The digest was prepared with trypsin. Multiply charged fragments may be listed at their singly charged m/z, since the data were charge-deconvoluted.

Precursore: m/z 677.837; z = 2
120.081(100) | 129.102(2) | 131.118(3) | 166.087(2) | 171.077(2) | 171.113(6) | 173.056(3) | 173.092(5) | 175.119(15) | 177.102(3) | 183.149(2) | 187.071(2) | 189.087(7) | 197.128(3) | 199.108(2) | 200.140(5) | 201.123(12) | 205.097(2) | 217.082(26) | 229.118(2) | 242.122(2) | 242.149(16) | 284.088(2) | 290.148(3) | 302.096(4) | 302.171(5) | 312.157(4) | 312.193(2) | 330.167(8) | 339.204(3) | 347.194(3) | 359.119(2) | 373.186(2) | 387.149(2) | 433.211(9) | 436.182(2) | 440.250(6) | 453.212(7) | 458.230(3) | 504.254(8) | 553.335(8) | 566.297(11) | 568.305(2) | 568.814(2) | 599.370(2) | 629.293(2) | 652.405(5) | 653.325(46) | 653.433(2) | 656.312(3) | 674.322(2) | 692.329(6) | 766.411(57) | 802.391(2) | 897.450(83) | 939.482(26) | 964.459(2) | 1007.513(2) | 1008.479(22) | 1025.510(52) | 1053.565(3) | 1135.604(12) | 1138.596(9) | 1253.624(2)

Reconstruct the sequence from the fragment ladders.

The precursor sits at m/z 677.837 with charge 2+, so the neutral mass is 1353.659 Da.

Take water plus a proton (19.018) as the start and read the y series from the C-terminus:
y1 175.119: +156.101 = R
y2 290.148: +115.029 = D
y3 453.212: +163.064 = Y
y4 566.297: +113.085 = L/I
y5 653.325: +87.028 = S
y6 766.411: +113.086 = L/I
y7 897.450: +131.039 = M
y8 1025.510: +128.060 = Q
y9 1138.596: +113.086 = L/I
y10 1253.624: +115.028 = D
Gap from the last y ion to MH+: 101.04 = T

b ladder (N-terminus first), start = proton (1.007):
b2 217.082: +216.075 = possibly D + T, or E + S
b3 330.167: +113.085 = L/I
b4 458.230: +128.063 = Q

The spectrum is assigned to TDIQMLSLYDR, calculated mass 1353.660 Da. These steps cannot tell L from I.

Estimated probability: 0.99
Peak annotations: 175.119: y1+ | 189.087: a2+ | 201.123: int. LS | 217.082: b2+ | 229.118: int. DI | 242.149: int. IQ | 290.148: y2+ | 302.171: a3+ | 312.157: b3-H2O+ | 330.167: b3+ | 436.182: y3-NH3+ | 453.212: y3+ | 458.230: b4+ | 504.254: y8-H2O++ | 566.297: y4+ | 653.325: y5+ | 766.411: y6+ | 897.450: y7+ | 1008.479: y8-NH3+ | 1025.510: y8+ | 1138.596: y9+ | 1253.624: y10+